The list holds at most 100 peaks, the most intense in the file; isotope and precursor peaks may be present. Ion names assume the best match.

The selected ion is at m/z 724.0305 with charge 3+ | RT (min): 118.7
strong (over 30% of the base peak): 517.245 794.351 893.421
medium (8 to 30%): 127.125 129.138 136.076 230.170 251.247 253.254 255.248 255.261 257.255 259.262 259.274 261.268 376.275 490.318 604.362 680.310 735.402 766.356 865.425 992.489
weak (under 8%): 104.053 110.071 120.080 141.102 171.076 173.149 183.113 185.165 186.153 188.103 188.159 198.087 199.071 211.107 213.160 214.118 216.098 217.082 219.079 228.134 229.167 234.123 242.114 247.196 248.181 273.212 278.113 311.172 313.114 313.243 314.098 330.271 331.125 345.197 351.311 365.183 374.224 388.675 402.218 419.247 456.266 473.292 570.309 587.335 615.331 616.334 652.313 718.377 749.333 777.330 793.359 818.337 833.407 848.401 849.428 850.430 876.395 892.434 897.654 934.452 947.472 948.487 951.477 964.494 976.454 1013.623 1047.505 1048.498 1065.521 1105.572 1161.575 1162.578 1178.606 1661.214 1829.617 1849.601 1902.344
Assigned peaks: {"376.275": "y1", "490.318": "y2", "604.362": "y3", "735.402": "y4", "850.430": "y5", "951.477": "y6", "1065.521": "y7", "1178.606": "y8", "345.197": "b1", "402.218": "b2", "517.245": "b3", "680.310": "b4", "794.351": "b5", "893.421": "b6", "992.489": "b7", "1105.572": "b8", "473.292": "y2-NH3", "587.335": "y3-NH3", "718.377": "y4-NH3", "833.407": "y5-NH3", "934.452": "y6-NH3", "1047.505": "y7-H2O", "1048.498": "y7-NH3", "1161.575": "y8-NH3", "777.330": "b5-NH3", "876.395": "b6-NH3", "374.224": "a2", "652.313": "a4", "766.356": "a5", "865.425": "a6", "964.494": "a7", "185.165": "int(VI-CO)", "188.103": "int(NT-CO)", "198.087": "int(NT-H2O)", "199.071": "int(TD-H2O)", "213.160": "int(VI)", "214.118": "int(NV)", "216.098": "int(NT)", "217.082": "int(TD)", "228.134": "int(IN)", "278.113": "int(YN)", "313.114": "int(NTD-H2O)", "331.125": "int(NTD)", "104.053": "M immonium", "136.076": "Y immonium", "230.170": "cleaved tag", "127.125": "reporter ion", "129.138": "reporter ion", "1162.578": "y8-NH3 M+1"}
Shortlist:
#1 [TMT6plex]-N[Deamidated]GDYNVVINTDMNNK[TMT6plex]	almost certain
PTMs: a TMT 6/10/11-plex tag on the N-terminus, deamidation on N1 and a TMT 6/10/11-plex tag on K15; Mass error: -3.7 ppm; Backbone bonds with an ion: 14 of 14; Protein match: Vitellogenin domain-containing protein (MGAL_10B076141, A0A8B6HLJ4); Organism: Mytilus galloprovincialis; Precursor neutral mass: 2169.070 Da; Order not shown by the fragments: none

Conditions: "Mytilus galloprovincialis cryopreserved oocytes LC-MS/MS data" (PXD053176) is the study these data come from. The sample was sourced from Mytilus galloprovincialis. The digest was prepared with trypsin. The experiment used LTQ Orbitrap Elite as its mass spectrometer.